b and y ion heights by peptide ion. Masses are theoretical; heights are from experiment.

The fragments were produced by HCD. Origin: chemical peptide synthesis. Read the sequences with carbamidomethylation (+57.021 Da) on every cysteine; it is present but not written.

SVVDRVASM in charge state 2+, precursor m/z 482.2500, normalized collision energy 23
[150.058, 14] = y1,
[187.108, 35] = b2,
[237.090, 22] = y2,
[286.176, 4] = b3,
[308.127, 2] = y3,
[364.208, 1] = b7++,
[389.200, 12] = y7++,
[407.725, 3] = b8++,
[438.734, 1] = y8++,
[557.304, 2] = b5,
[563.297, 2] = y5,
[656.373, 6] = b6,
[678.324, 19] = y6,
[727.410, 26] = b7,
[777.392, 100] = y7,
[814.442, 17] = b8

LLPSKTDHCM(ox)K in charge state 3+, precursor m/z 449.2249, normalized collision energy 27
[147.113, 1] = y1,
[227.175, 11] = b2,
[294.148, 1] = y2,
[296.123, 1] = y4++,
[378.219, 1] = b7++,
[404.160, 1] = y6++,
[454.179, 2] = y3,
[468.207, 3] = y7++,
[511.723, 8] = y8++,
[560.250, 100] = y9++,
[591.238, 4] = y4,
[616.792, 3] = y10++,
[706.265, 1] = y5,
[807.312, 3] = y6,
[935.407, 1] = y7,
[1022.439, 1] = y8

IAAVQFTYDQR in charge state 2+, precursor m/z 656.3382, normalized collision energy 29
[175.119, 10] = y1,
[185.128, 60] = b2,
[256.166, 77] = b3,
[303.178, 45] = y2,
[355.234, 13] = b4,
[418.204, 9] = y3,
[479.225, 4] = y7++,
[483.293, 5] = b5,
[528.759, 3] = y8++,
[581.268, 17] = y4,
[682.315, 50] = y5,
[829.384, 89] = y6,
[957.442, 100] = y7,
[1056.511, 33] = y8,
[1127.548, 35] = y9,
[1198.585, 13] = y10

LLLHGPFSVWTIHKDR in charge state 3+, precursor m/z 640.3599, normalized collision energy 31
[175.119, 100] = y1,
[227.175, 81] = b2,
[278.154, 47] = y4++,
[290.146, 15] = y2,
[334.696, 10] = y5++,
[340.259, 8] = b3,
[385.219, 17] = y6++,
[418.241, 34] = y3,
[477.318, 17] = b4,
[478.259, 29] = y7++,
[534.340, 15] = b5,
[555.300, 93] = y4,
[571.309, 13] = y9++,
[575.824, 8] = b10++,
[644.844, 8] = y10++,
[668.384, 52] = y5,
[693.370, 39] = y11++,
[721.881, 96] = y12++,
[769.432, 92] = y6,
[790.410, 90] = y13++,
[846.952, 23] = y14++,
[865.493, 23] = b8,
[903.494, 10] = y15++,
[955.511, 86] = y7,
[964.561, 18] = b9,
[1054.579, 13] = y8,
[1141.611, 18] = y9

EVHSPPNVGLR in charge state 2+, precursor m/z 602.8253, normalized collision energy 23
[175.119, 10] = y1,
[366.177, 44] = b3,
[453.209, 47] = b4,
[488.770, 91] = y9++,
[538.304, 17] = y10++,
[655.389, 5] = y6,
[752.441, 100] = y7,
[839.473, 62] = y8,
[976.532, 5] = y9

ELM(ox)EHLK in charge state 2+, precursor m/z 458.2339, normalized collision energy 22
[147.113, 62] = y1,
[243.134, 26] = b2,
[260.197, 39] = y2,
[337.171, 28] = y5++,
[390.169, 5] = b3,
[393.713, 25] = y6++,
[397.256, 19] = y3,
[526.298, 46] = y4,
[656.271, 22] = b5,
[673.334, 100] = y5,
[769.355, 29] = b6

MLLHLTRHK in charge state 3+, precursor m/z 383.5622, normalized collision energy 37
[147.113, 11] = y1,
[245.132, 9] = b2,
[284.172, 17] = y2,
[327.706, 1] = y5++,
[358.216, 1] = b3,
[396.235, 46] = y6++,
[440.273, 9] = y3,
[452.777, 5] = y7++,
[541.320, 67] = y4,
[654.405, 100] = y5,
[791.464, 24] = y6,
[904.548, 2] = y7

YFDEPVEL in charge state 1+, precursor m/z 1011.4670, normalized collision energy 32
[132.102, 1] = y1,
[261.145, 21] = y2,
[311.139, 27] = b2,
[360.213, 8] = y3,
[426.166, 62] = b3,
[457.266, 100] = y4,
[555.209, 22] = b4,
[586.308, 3] = y5,
[652.261, 9] = b5,
[751.330, 9] = b6,
[880.372, 3] = b7

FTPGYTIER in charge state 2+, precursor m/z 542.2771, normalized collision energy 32
[175.119, 6] = y1,
[249.123, 12] = b2,
[304.162, 2] = y2,
[341.182, 1] = y5++,
[417.246, 4] = y3,
[418.219, 100] = y7++,
[468.743, 2] = y8++,
[518.293, 15] = y4,
[681.357, 17] = y5,
[738.378, 44] = y6,
[835.431, 74] = y7,
[936.479, 1] = y8

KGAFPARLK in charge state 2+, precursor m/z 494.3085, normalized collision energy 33
[147.113, 69] = y1,
[186.124, 8] = b2,
[257.161, 8] = b3,
[292.698, 3] = y5++,
[364.714, 4] = b7++,
[366.232, 2] = y6++,
[404.229, 13] = b4,
[421.256, 4] = b8++,
[430.261, 19] = y8++,
[487.335, 3] = y4,
[584.388, 99] = y5,
[731.456, 39] = y6,
[802.493, 28] = y7,
[859.515, 100] = y8

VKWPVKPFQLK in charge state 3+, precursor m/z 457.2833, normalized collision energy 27
[147.113, 6] = y1,
[228.171, 19] = b2,
[260.197, 4] = y2,
[316.692, 24] = y5++,
[369.737, 1] = b6++,
[380.739, 5] = y6++,
[388.255, 3] = y3,
[414.250, 12] = b3,
[418.263, 1] = b7++,
[430.274, 1] = y7++,
[478.800, 56] = y8++,
[511.303, 10] = b4,
[535.324, 5] = y4,
[555.827, 1] = b9++,
[571.840, 100] = y9++,
[610.371, 5] = b5,
[612.369, 1] = b10++,
[632.377, 50] = y5,
[635.887, 18] = y10++,
[738.466, 2] = b6,
[760.472, 9] = y6,
[859.540, 5] = y7,
[956.593, 12] = y8,
[1142.672, 1] = y9

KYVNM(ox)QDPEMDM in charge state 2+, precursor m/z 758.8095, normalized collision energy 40
[150.058, 92] = y1,
[265.085, 100] = y2,
[292.166, 16] = b2,
[391.234, 44] = b3,
[396.126, 9] = y3,
[505.277, 15] = b4,
[622.221, 5] = y5,
[652.312, 11] = b5,
[780.371, 9] = b6,
[895.398, 62] = b7,
[1121.493, 6] = b9

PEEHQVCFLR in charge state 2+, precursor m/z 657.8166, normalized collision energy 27
[175.119, 50] = y1,
[356.145, 43] = b3,
[480.248, 100] = y7++,
[595.302, 49] = y4,
[621.263, 46] = b5,
[694.370, 56] = y5,
[822.429, 100] = y6,
[959.488, 47] = y7,
[1088.531, 39] = y8